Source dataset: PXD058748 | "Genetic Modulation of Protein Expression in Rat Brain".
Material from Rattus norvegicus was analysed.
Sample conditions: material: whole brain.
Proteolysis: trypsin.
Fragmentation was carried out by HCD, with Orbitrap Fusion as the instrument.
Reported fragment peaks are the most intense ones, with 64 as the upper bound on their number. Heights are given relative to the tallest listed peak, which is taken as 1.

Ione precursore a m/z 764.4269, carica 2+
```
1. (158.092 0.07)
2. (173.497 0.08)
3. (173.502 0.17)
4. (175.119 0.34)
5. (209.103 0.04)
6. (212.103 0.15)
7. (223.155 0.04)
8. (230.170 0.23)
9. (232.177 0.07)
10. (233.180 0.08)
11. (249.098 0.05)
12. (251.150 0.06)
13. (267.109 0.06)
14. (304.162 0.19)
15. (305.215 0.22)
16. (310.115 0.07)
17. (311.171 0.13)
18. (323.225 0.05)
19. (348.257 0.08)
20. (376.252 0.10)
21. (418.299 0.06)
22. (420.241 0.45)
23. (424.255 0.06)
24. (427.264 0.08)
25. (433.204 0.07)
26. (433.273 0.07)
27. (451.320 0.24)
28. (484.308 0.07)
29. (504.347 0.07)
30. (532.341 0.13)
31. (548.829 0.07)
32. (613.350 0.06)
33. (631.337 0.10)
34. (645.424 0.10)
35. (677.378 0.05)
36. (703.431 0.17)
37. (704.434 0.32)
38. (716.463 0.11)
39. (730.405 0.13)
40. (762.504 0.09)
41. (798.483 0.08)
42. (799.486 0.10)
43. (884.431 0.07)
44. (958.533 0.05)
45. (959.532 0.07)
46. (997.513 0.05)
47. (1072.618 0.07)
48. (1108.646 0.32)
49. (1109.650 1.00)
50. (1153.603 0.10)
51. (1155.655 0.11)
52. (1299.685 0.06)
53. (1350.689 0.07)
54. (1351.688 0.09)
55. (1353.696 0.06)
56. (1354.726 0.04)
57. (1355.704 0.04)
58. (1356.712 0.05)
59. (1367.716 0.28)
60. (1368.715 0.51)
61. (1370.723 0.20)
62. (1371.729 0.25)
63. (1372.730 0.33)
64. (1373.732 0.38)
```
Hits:
* (+304.21)-AGVLAHLEEER (prob. 0.99)
Bonds covered: 9 of 10
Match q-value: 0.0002
Measured neutral mass: 1526.839 Da
Order not shown by the fragments: L7-E8
Assigned peaks:
- 158.092: y1-NH3
- 175.119: y1
- 304.162: y2
- 305.215: intact tag
- 348.257: a1
- 376.252: b1
- 427.264: b6(2+)
- 433.204: y3
- 433.273: b2
- 504.347: a3
- 532.341: b3
- 645.424: b4
- 716.463: b5